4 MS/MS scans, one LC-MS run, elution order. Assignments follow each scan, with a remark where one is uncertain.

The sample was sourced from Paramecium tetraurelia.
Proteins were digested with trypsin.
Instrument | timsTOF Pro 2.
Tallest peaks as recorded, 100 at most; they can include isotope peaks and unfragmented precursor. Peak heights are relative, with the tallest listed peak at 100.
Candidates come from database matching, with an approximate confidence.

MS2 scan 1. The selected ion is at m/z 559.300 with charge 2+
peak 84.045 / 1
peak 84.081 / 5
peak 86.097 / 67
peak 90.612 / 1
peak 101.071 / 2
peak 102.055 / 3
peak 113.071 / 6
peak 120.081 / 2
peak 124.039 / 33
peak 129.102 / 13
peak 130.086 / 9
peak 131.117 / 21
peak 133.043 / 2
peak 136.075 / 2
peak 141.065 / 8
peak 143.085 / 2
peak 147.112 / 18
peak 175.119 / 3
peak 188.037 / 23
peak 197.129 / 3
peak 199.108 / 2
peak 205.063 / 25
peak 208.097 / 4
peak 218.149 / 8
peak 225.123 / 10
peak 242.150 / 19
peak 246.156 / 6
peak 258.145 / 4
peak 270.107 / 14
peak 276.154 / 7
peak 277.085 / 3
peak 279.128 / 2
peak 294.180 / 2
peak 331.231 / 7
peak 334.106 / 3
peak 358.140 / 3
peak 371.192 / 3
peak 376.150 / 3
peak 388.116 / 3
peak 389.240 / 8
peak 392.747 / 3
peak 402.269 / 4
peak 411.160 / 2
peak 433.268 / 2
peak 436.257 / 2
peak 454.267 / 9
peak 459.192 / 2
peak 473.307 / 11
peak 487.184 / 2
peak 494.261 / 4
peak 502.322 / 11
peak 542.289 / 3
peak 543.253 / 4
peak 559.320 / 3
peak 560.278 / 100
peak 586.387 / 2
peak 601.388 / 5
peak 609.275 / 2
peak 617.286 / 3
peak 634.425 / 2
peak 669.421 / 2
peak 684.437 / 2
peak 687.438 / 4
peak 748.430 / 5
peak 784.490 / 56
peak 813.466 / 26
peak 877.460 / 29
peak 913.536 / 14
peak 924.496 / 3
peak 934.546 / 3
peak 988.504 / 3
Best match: GM[+15.9949]EPTIAAIAK [0.99]
Fragment assignments:
84.045	imm E-H2O
84.081	imm K-NH3
86.097	imm L/I
102.055	imm E
129.102	y1-H2O
130.086	y1-NH3
141.065	b2-CH4SO
147.112	y1
199.108	int(PT)
205.063	b2
218.149	y2
270.107	b3-CH4SO
277.085	int(M[+15.9949]E)
331.231	y3
334.106	b3
392.747	y8^2
402.269	y4
454.267	int(PTIAA)
473.307	y5
586.387	y6
669.421	y7-H2O
687.438	y7
784.490	y8
913.536	y9

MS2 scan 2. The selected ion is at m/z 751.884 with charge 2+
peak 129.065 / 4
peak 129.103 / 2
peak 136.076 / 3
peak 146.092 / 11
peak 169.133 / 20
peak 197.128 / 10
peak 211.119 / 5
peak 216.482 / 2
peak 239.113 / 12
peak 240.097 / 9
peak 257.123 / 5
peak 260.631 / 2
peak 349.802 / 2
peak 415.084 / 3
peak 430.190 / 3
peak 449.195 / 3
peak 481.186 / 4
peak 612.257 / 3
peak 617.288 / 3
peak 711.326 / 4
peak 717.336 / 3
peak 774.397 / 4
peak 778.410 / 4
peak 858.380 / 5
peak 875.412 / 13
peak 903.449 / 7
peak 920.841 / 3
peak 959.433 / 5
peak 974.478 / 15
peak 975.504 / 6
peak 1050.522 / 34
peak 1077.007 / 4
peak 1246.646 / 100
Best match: QQPVFQ[+0.9840]QQTLER [0.70]; QQPVFQQ[+0.9840]QTLER [0.05]; QQPVFQQQ[+0.9840]TLER [0.05]
Too few site-determining ions to place the modification firmly.
Fragment assignments for the first candidate:
169.133	int(PV-CO)
197.128	int(PV)
239.113	b2-H2O
240.097	b2-NH3
257.123	b2
774.397	y6
903.449	y7
1050.522	y8
1246.646	y10

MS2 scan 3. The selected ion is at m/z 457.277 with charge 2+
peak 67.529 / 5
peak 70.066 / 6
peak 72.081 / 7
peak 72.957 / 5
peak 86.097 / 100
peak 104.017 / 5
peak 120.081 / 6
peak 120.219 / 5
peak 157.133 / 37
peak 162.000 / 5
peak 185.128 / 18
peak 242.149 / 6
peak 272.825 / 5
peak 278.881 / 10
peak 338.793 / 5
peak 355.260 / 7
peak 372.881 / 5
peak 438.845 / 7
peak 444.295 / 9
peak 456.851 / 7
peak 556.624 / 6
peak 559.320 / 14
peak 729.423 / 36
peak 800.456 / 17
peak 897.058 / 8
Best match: IAGLD[+57.0215]VLR [0.45]
Fragment assignments:
72.081	imm V
86.097	imm L/I
157.133	a2
185.128	b2
242.149	b3
559.320	y4
729.423	y6
800.456	y7

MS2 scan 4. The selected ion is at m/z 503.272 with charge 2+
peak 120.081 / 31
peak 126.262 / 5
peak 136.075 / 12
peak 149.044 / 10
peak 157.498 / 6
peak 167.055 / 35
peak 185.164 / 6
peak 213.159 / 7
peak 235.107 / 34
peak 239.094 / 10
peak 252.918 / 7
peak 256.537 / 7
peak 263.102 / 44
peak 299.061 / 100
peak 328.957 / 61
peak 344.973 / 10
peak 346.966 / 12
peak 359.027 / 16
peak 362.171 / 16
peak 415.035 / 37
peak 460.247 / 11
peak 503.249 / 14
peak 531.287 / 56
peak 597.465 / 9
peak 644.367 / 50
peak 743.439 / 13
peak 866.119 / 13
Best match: DFVLAVE[+57.0215]R [0.70]
Fragment assignments:
120.081	imm F
185.164	int(VL-CO)
213.159	int(VL)
235.107	a2
263.102	b2
362.171	b3
460.247	y3
531.287	y4
644.367	y5
743.439	y6